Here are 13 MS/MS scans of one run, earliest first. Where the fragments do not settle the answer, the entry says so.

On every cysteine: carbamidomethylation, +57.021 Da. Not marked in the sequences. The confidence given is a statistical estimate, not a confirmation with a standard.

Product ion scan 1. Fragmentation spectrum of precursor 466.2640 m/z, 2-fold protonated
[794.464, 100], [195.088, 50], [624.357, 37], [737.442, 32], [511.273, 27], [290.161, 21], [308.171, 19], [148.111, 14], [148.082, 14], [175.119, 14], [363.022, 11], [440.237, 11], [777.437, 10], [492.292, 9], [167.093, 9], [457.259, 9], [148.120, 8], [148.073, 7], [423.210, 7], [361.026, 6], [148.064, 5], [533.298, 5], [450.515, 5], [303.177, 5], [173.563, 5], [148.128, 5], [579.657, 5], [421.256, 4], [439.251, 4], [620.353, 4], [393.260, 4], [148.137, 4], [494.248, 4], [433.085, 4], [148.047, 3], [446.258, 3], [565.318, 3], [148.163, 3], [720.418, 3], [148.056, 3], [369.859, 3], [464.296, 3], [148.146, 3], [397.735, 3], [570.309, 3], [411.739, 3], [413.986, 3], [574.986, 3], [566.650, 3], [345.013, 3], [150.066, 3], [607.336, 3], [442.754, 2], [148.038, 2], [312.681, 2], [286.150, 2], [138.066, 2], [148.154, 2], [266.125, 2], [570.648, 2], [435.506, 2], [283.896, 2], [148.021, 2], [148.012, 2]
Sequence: HGLIAHQR
Confidence in the match: confident, 99%
Other contenders: n/a
Error: -1.4 ppm
Matched intensity: 70%
Order not fixed by the main ion series: none
Annotated peaks: 175.119 y1 +R, 303.177 y2 +Q, 440.237 y3 +H, 511.273 y4 +A, 624.357 y5 +I, 312.681 y5²⁺, 737.442 y6 +L, 794.464 y7 +G, 397.735 y7²⁺, 195.088 b2 +HG, 308.171 b3 +L, 421.256 b4 +I, 492.292 b5 +A, 286.150 y2-NH3, 423.210 y3-NH3, 494.248 y4-NH3, 607.336 y5-NH3, 720.418 y6-NH3, 777.437 y7-NH3, 290.161 b3-H2O, 167.093 a2, 393.260 a4, 464.296 a5, 457.259 parent-H2O²⁺, 266.125 internal HQ

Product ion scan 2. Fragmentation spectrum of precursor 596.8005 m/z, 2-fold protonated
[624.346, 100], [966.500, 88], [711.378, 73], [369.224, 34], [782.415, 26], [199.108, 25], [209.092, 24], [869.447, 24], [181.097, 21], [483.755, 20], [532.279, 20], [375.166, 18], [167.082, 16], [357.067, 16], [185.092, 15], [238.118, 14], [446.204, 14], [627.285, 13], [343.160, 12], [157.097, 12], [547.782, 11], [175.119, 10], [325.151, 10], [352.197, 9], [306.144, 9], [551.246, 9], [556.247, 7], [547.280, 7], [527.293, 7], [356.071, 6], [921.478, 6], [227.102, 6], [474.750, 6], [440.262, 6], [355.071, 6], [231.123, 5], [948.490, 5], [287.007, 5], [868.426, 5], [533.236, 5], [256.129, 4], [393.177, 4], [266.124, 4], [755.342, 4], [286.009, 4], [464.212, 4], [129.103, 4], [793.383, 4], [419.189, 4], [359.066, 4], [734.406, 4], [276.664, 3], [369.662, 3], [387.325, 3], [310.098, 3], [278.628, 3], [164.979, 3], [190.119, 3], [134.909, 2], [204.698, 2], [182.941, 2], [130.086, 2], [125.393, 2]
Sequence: EPPSASPSAPPR
Confidence in the match: confident, 99%
Other contenders: n/a
Error: -1.6 ppm
Matched intensity: 73%
Order not fixed by the main ion series: none
Annotated peaks: 175.119 y1 +R, 369.224 y3 +PP, 440.262 y4 +A, 527.293 y5 +S, 624.346 y6 +P, 711.378 y7 +S, 782.415 y8 +A, 869.447 y9 +S, 966.500 y10 +P, 483.755 y10²⁺, 532.279 y11²⁺ +P, 227.102 b2 +EP, 352.197 y3-NH3, 948.490 y10-H2O, 474.750 y10-H2O²⁺, 209.092 b2-H2O, 306.144 b3-H2O, 393.177 b4-H2O, 464.212 b5-H2O, 551.246 b6-H2O, 199.108 a2, 157.097 internal PS-CO, 167.082 internal PS-H2O, 185.092 internal PS, 238.118 internal PSA-H2O, 256.129 internal PSA, 343.160 internal PSAS
Further peaks fit a co-eluting peptide: KHQLVEADIQAHEDR (3+), giving 419.189 y3, 556.247 y4, 627.285 y5, 755.342 y6, 868.426 y7, 921.478 b8

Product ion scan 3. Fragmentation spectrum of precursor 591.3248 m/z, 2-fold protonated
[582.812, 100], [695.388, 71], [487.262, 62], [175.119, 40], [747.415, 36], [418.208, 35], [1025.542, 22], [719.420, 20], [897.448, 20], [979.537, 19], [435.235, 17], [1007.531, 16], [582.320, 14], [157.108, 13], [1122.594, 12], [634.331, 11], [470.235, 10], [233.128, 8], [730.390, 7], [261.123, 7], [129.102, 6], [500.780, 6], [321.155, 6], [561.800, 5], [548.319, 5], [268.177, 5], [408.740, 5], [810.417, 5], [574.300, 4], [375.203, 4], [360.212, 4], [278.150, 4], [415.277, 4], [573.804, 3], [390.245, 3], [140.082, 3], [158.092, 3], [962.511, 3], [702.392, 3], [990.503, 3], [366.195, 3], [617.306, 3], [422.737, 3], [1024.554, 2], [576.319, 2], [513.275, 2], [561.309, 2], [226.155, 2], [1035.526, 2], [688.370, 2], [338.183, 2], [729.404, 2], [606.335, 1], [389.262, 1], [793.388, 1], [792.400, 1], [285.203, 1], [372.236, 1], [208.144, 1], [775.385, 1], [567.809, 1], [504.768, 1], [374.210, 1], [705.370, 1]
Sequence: RKSDFIPYR
Confidence in the match: confident, 99%
Other contenders: n/a
Error: -0.2 ppm
Matched intensity: 86%
Order not fixed by the main ion series: none
Annotated peaks: 175.119 y1 +R, 338.183 y2 +Y, 435.235 y3 +P, 548.319 y4 +I, 695.388 y5 +F, 810.417 y6 +D, 897.448 y7 +S, 1025.542 y8 +K, 513.275 y8²⁺, 285.203 b2 +RK, 372.236 b3 +S, 487.262 b4 +D, 634.331 b5 +F, 747.415 b6 +I, 374.210 b6²⁺, 422.737 b7²⁺ +P, 1007.531 b8 +Y, 157.108 y1-H2O, 158.092 y1-NH3, 321.155 y2-NH3, 418.208 y3-NH3, 792.400 y6-H2O, 793.388 y6-NH3, 268.177 b2-NH3, 470.235 b4-NH3, 617.306 b5-NH3, 729.404 b6-H2O, 730.390 b6-NH3, 990.503 b8-NH3, 606.335 a5, 719.420 a6, 979.537 a8, 582.320 parent-H2O²⁺, 582.812 parent-NH3²⁺, 233.128 internal PY-CO, 261.123 internal PY

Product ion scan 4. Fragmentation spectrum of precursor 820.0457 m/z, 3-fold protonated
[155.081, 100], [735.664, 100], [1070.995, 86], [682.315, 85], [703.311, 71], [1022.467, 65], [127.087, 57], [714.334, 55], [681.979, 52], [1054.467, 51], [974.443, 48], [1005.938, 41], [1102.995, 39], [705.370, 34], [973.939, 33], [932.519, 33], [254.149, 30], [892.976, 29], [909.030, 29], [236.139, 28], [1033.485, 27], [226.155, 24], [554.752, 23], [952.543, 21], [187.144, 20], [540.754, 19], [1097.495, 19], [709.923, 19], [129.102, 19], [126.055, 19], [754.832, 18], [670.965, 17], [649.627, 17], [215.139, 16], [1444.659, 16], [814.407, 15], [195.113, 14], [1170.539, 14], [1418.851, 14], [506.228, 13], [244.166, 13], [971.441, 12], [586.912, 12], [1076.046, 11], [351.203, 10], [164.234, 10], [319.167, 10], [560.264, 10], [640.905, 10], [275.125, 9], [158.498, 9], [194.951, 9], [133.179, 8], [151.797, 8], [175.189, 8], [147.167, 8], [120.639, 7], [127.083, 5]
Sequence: GPVPPPMHHHHHGMGM(ox)PYGGVGR
Confidence in the match: possible, 55%
Other contenders: GPVPPPMHHHHHGM(ox)GMPYGGVGR, unlikely, 35%
Positional isomers that this scan does not fully resolve.
Annotated peaks, taking the likeliest candidate: 705.370 y7, 1097.495 y11, 754.832 y14²⁺ +HHH, 1005.938 y18²⁺, 1054.467 y19²⁺ +P, 1102.995 y20²⁺ +P, 735.664 y20³⁺, 155.081 b2 +GP, 254.149 b3 +V, 351.203 b4 +P, 1033.485 y11-CH4SO, 1444.659 y14-CH4SO, 973.939 y18-CH4SO²⁺, 1022.467 y19-CH4SO²⁺, 1070.995 y20-CH4SO²⁺, 236.139 b3-H2O, 127.087 a2, 226.155 a3, 560.264 internal PPPMH, 974.443 y18-CH4SO²⁺ isotope

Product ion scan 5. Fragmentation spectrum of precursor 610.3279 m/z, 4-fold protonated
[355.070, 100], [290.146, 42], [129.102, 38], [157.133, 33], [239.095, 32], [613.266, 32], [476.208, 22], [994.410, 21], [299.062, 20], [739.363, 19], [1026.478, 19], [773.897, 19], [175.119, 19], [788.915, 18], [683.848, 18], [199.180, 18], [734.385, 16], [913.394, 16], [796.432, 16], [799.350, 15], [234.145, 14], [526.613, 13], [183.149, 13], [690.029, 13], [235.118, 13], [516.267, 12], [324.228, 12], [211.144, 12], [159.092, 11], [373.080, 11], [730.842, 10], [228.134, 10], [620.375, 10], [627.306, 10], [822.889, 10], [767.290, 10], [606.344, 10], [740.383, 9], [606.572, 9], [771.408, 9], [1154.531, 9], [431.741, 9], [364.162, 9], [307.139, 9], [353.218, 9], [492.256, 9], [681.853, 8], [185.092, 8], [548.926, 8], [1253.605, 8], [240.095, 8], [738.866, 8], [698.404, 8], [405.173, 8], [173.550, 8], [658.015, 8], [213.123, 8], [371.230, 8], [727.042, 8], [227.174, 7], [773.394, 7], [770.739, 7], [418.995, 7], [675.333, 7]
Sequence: KLEPHEKPLLVQLNWHADDR
Confidence in the match: confident, 99%
Other contenders: n/a
Error: -1.7 ppm
Matched intensity: 39%
Order not fixed by the main ion series: L2-E3, P4-E6
Annotated peaks: 175.119 y1 +R, 290.146 y2 +D, 405.173 y3 +D, 476.208 y4 +A, 613.266 y5 +H, 307.139 y5²⁺, 799.350 y6 +W, 913.394 y7 +N, 1026.478 y8 +L, 1154.531 y9 +Q, 1253.605 y10 +V, 627.306 y10²⁺, 683.848 y11²⁺ +L, 740.383 y12²⁺ +L, 788.915 y13²⁺ +P, 690.029 y17³⁺, 770.739 y19³⁺ +LE, 371.230 b3 +KLE, 734.385 b6 +PHE, 431.741 b7²⁺ +K, 675.333 y11-NH3²⁺, 353.218 b3-H2O, 698.404 b12-NH3²⁺, 324.228 internal PLL, 364.162 internal EPH, 492.256 internal PHEK, 159.092 W immonium

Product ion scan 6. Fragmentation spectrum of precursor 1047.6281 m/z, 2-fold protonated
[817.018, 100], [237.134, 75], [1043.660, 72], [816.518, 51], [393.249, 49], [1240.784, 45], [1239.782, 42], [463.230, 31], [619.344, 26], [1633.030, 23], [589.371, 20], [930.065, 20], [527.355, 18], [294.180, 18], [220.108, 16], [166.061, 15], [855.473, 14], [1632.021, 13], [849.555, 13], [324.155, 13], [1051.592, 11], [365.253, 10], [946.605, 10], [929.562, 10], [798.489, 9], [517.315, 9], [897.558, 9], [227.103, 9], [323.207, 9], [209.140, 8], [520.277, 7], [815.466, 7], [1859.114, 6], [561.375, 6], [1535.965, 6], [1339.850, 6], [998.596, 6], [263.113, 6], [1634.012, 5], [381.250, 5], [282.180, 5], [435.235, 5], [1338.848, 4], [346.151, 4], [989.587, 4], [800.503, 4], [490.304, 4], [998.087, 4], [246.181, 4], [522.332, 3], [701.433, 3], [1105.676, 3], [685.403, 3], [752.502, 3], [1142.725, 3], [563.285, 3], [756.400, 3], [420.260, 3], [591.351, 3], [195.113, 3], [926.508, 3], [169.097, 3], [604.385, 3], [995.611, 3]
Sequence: VHPEPPVVPVPPPPKPAIVK
Confidence in the match: confident, 99%
Other contenders: n/a
Error: +0.7 ppm
Matched intensity: 75%
Order not fixed by the main ion series: P3-E4, P5-V7, P14-K15, P16-I18, V19-K20
Annotated peaks: 246.181 y2 +VK, 527.355 y5 +PAI, 752.502 y7 +PK, 849.555 y8 +P, 946.605 y9 +P, 1043.660 y10 +P, 522.332 y10²⁺, 1142.725 y11 +V, 1239.782 y12 +P, 1338.848 y13 +V, 1632.021 y16 +PPV, 816.518 y16²⁺, 929.562 y18²⁺ +PE, 998.087 y19²⁺ +H, 237.134 b2 +VH, 463.230 b4 +PE, 756.400 b7 +PPV, 855.473 b8 +V, 1051.592 b10 +PV, 989.587 y19-NH3²⁺, 209.140 a2, 435.235 a4, 169.097 internal PA, 195.113 internal PP, 227.103 internal PE, 282.180 internal PAI, 294.180 internal PPV, 323.207 internal PPK, 324.155 internal PEP, 381.250 internal PAIV, 393.249 internal PPVV, 420.260 internal PPPK, 490.304 internal PPVVP, 517.315 internal PPPPK, 520.277 internal PEPPV, 589.371 internal PPVVPV, 604.385 internal PPKPAI, 619.344 internal PEPPVV, 930.065 y18²⁺ isotope, 998.596 y19²⁺ isotope, 1240.784 y12 isotope, 1339.850 y13 isotope, 1633.030 y16 isotope

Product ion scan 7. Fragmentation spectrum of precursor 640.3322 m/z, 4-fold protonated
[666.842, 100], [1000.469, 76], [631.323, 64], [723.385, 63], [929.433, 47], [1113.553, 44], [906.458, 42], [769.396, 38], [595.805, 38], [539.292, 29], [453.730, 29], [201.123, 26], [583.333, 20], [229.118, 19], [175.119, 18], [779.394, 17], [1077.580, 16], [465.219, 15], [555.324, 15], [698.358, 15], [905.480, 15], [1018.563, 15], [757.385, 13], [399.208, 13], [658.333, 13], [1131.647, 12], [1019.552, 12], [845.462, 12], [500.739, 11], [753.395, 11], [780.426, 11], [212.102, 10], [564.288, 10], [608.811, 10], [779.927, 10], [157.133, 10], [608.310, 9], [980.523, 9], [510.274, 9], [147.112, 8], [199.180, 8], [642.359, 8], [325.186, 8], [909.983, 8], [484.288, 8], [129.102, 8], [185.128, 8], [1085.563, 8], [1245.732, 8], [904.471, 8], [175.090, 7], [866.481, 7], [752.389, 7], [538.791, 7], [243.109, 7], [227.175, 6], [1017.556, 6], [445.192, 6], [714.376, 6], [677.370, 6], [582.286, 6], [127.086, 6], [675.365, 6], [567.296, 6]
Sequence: VRDLASDGDALLAAGNLHADALSHR
Confidence in the match: confident, 99%
Other contenders: n/a
Error: -0.0 ppm
Matched intensity: 72%
Order not fixed by the main ion series: V1-L4, G8-D9, A21-L22, S23-H24
Annotated peaks: 175.119 y1 +R, 399.208 y3 +SH, 583.333 y5 +AL, 698.358 y6 +D, 769.396 y7 +A, 906.458 y8 +H, 453.730 y8²⁺, 510.274 y9²⁺ +L, 567.296 y10²⁺ +N, 595.805 y11²⁺ +G, 631.323 y12²⁺ +A, 666.842 y13²⁺ +A, 723.385 y14²⁺ +L, 779.927 y15²⁺ +L, 484.288 b4, 555.324 b5 +A, 642.359 b6 +S, 757.385 b7 +D, 929.433 b9 +GD, 465.219 b9²⁺, 1000.469 b10 +A, 500.739 b10²⁺, 1113.553 b11 +L, 658.333 y13-NH3²⁺, 714.376 y14-H2O²⁺, 1085.563 y22-H2O²⁺, 157.133 internal LA-CO, 185.128 internal LA, 199.180 internal LL-CO, 201.123 internal LS, 227.175 internal LL, 243.109 internal AGN, 780.426 y15²⁺ isotope
Further peaks fit a co-eluting peptide: VEESEVIIITQGEVDKK (3+), giving 147.112 y1, 229.118 b2, 445.192 b4, 675.365 y6, 904.471 y8, 1017.556 y9

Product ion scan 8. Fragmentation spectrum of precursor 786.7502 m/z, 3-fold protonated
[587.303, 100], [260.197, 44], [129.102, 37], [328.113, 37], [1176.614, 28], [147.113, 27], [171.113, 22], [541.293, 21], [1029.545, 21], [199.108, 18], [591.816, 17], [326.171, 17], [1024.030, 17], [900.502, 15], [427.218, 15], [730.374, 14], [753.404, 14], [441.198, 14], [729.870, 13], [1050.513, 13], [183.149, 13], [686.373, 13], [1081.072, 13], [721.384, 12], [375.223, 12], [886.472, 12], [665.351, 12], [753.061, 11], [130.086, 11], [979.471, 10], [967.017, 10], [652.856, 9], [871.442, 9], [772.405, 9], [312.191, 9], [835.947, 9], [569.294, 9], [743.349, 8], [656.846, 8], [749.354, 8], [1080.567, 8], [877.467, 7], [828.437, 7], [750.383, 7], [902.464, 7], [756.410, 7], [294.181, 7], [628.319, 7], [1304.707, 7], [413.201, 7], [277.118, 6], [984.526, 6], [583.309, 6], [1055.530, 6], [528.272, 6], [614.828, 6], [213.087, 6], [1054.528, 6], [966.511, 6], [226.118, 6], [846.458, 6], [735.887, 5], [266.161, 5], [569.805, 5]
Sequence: TPIDKNTFHKFEITVPDDLK
Confidence in the match: confident, 99%
Other contenders: n/a
Error: +0.9 ppm
Matched intensity: 78%
Order not fixed by the main ion series: N6-F8, I13-T14, P16-D17
Annotated peaks: 147.113 y1 +K, 260.197 y2 +L, 375.223 y3 +D, 587.303 y5 +PD, 686.373 y6 +V, 900.502 y8 +IT, 1029.545 y9 +E, 1176.614 y10 +F, 1304.707 y11 +K, 652.856 y11²⁺, 721.384 y12²⁺ +H, 902.464 y15²⁺ +NTF, 966.511 y16²⁺ +K, 1024.030 y17²⁺ +D, 1080.567 y18²⁺ +I, 753.061 y19³⁺ +P, 199.108 b2 +TP, 312.191 b3 +I, 427.218 b4 +D, 1054.528 b9, 591.816 b10²⁺ +K, 665.351 b11²⁺ +F, 729.870 b12²⁺ +E, 886.472 b15²⁺ +ITV, 129.102 y1-H2O, 130.086 y1-NH3, 569.294 y5-H2O, 294.181 b3-H2O, 583.309 b10-NH3²⁺, 877.467 b15-H2O²⁺, 171.113 a2, 213.087 internal PD, 266.161 internal HK, 277.118 internal FE, 326.171 internal PID, 328.113 internal PDD, 413.201 internal TVPD, 441.198 internal PDDL, 730.374 b12²⁺ isotope, 967.017 y16²⁺ isotope, 1055.530 b9 isotope, 1081.072 y18²⁺ isotope

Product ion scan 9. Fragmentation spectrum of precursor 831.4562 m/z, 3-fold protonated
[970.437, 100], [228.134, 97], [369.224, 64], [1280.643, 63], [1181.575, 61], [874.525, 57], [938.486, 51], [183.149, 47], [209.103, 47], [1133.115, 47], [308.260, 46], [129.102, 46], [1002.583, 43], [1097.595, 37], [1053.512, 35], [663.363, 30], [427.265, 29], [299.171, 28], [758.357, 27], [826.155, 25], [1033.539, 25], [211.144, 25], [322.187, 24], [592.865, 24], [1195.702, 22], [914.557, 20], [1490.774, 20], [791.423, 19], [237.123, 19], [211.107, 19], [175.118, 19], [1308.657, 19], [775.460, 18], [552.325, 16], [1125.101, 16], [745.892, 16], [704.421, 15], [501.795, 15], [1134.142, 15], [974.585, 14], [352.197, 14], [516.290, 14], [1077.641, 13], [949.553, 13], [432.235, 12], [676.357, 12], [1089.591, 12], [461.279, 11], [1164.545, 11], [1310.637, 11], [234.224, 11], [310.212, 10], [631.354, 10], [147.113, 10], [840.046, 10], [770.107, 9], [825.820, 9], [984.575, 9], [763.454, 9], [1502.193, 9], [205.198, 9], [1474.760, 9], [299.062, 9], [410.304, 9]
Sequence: VQAPRPPKQPIVQDFQFFPPR
Confidence in the match: confident, 99%
Other contenders: n/a
Error: -0.8 ppm
Matched intensity: 57%
Order not fixed by the main ion series: V1-Q2, P4-R5, P6-K8, P10-I11
Annotated peaks: 175.118 y1 +R, 369.224 y3 +PP, 516.290 y4 +F, 663.363 y5 +F, 791.423 y6 +Q, 938.486 y7 +F, 1053.512 y8 +D, 1181.575 y9 +Q, 1280.643 y10 +V, 1490.774 y12 +PI, 745.892 y12²⁺, 1097.595 y18²⁺, 1133.115 y19²⁺ +A, 228.134 b2 +VQ, 299.171 b3 +A, 552.325 b5 +PR, 874.525 b8 +PPK, 1002.583 b9 +Q, 501.795 b9²⁺, 352.197 y3-NH3, 1164.545 y9-NH3, 211.107 b2-NH3, 984.575 b9-H2O, 1195.702 b11-NH3, 974.585 a9, 183.149 internal PI-CO, 211.144 internal PI, 310.212 internal PIV, 704.421 internal PRPPKQ

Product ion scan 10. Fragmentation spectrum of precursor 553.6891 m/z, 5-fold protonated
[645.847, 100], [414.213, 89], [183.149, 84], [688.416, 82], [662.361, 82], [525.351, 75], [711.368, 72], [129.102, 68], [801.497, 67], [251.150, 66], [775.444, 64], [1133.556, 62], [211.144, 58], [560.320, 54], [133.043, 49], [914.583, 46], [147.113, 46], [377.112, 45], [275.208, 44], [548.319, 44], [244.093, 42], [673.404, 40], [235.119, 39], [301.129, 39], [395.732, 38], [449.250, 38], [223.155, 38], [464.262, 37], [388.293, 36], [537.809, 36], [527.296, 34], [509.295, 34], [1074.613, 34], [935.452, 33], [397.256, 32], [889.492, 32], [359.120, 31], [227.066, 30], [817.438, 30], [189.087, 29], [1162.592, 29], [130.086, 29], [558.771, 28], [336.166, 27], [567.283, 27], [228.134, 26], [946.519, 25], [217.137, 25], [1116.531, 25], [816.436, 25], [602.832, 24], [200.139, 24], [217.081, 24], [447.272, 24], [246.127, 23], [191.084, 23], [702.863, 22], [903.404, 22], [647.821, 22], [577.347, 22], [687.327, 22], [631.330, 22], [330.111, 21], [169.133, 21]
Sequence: unknown

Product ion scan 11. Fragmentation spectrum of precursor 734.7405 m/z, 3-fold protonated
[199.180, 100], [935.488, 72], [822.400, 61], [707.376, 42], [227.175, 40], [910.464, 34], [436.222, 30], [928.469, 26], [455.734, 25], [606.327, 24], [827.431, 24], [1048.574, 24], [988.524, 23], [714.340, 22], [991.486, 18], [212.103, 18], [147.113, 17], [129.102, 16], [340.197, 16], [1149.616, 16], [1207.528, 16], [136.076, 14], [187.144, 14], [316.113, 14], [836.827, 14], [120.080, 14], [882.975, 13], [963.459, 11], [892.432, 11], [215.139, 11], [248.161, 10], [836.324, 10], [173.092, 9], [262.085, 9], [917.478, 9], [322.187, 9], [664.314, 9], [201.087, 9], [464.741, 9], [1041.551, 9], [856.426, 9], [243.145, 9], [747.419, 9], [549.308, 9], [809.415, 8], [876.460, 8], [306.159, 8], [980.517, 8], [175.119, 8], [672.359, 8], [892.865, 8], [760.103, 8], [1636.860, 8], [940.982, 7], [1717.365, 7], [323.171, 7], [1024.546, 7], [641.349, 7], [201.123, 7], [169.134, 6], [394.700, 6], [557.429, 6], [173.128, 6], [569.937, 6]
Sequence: IIPNKSEGTLTIIDTGIGMTK
Confidence in the match: confident, 99%
Other contenders: n/a
Error: +0.9 ppm
Matched intensity: 55%
Order not fixed by the main ion series: P3-N4, S6-L10, G18-M19
Annotated peaks: 147.113 y1 +K, 248.161 y2 +T, 436.222 y4 +GM, 549.308 y5 +I, 606.327 y6 +G, 707.376 y7 +T, 822.400 y8 +D, 935.488 y9 +I, 1048.574 y10 +I, 1149.616 y11 +T, 1636.860 y16, 882.975 y17²⁺ +K, 988.524 y19²⁺ +PN, 227.175 b2 +II, 129.102 y1-H2O, 917.478 y9-H2O, 199.180 a2, 187.144 internal TL-CO, 212.103 internal PN, 215.139 internal TL, 243.145 internal NK, 340.197 internal PNK

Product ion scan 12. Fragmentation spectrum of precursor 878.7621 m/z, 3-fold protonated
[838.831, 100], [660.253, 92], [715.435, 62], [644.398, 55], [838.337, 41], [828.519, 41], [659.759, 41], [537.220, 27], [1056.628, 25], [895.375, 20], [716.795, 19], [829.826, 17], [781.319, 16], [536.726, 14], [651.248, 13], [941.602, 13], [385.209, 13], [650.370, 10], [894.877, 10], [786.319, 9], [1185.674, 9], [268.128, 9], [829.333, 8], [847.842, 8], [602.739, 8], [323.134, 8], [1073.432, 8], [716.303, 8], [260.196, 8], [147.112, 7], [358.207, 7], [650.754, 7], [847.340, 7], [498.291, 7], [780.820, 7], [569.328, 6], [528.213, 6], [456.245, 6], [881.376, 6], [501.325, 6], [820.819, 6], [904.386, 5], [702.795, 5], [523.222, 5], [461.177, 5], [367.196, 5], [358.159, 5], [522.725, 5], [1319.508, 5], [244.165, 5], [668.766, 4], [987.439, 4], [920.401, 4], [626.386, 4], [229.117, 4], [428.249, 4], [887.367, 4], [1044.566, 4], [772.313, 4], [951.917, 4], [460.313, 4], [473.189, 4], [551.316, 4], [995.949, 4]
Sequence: QPDHSTHTGEMDLEDLIAPSTVIK
Confidence in the match: probable, 90%
Other contenders: n/a
Error: +0.1 ppm
Matched intensity: 82%
Order not fixed by the main ion series: Q1-T8, G9-D12, P19-S20, T21-V22
Annotated peaks: 147.112 y1 +K, 260.196 y2 +I, 460.313 y4 +TV, 644.398 y6 +PS, 715.435 y7 +A, 828.519 y8 +I, 941.602 y9 +L, 1056.628 y10 +D, 1185.674 y11 +E, 904.386 b8, 668.766 b12²⁺, 847.340 b15²⁺ +LED, 995.949 b18²⁺ +LIA, 626.386 y6-H2O, 323.134 b3-H2O, 461.177 b4-NH3, 786.319 b7-NH3, 887.367 b8-NH3, 1073.432 b10-NH3, 536.726 b10-H2O²⁺, 537.220 b10-NH3²⁺, 602.739 b11-NH3²⁺, 659.759 b12-H2O²⁺, 660.253 b12-NH3²⁺, 716.303 b13-H2O²⁺, 716.795 b13-NH3²⁺, 780.820 b14-H2O²⁺, 781.319 b14-NH3²⁺, 838.337 b15-H2O²⁺, 838.831 b15-NH3²⁺, 894.877 b16-H2O²⁺, 895.375 b16-NH3²⁺, 951.917 b17-NH3²⁺, 987.439 b18-NH3²⁺, 229.117 internal DL, 358.159 internal DLE, 385.209 internal PSTV, 473.189 internal DLED, 498.291 internal PSTVI, 847.842 b15²⁺ isotope

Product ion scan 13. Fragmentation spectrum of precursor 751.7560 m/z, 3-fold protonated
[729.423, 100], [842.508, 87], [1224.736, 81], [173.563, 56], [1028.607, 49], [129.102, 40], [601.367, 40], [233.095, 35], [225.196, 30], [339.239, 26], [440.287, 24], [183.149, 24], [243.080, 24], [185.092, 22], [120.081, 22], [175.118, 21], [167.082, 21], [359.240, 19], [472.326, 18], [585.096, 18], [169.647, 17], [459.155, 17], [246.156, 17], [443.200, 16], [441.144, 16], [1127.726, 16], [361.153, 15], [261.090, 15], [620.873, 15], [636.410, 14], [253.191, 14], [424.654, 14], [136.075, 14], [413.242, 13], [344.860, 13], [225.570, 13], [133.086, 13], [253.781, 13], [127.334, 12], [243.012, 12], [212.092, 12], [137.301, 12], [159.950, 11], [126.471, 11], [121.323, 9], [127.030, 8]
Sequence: EMESLPLKTPVSVLQELLAR
Confidence in the match: confident, 99%
Other contenders: n/a
Error: +0.5 ppm
Matched intensity: 54%
Order not fixed by the main ion series: E1-M2, E3-T9, P10-V11, S12-V13
Annotated peaks: 175.118 y1 +R, 246.156 y2 +A, 359.240 y3 +L, 472.326 y4 +L, 601.367 y5 +E, 729.423 y6 +Q, 842.508 y7 +L, 1028.607 y9 +SV, 1224.736 y11 +PV, 261.090 b2 +EM, 413.242 y7-NH3²⁺, 243.080 b2-H2O, 459.155 b4-H2O, 233.095 a2, 339.239 internal PLK, 440.287 internal PLKT, 636.410 internal PLKTPV

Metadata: Digestion protease: trypsin. Tandem mass spectra were obtained on Orbitrap Fusion.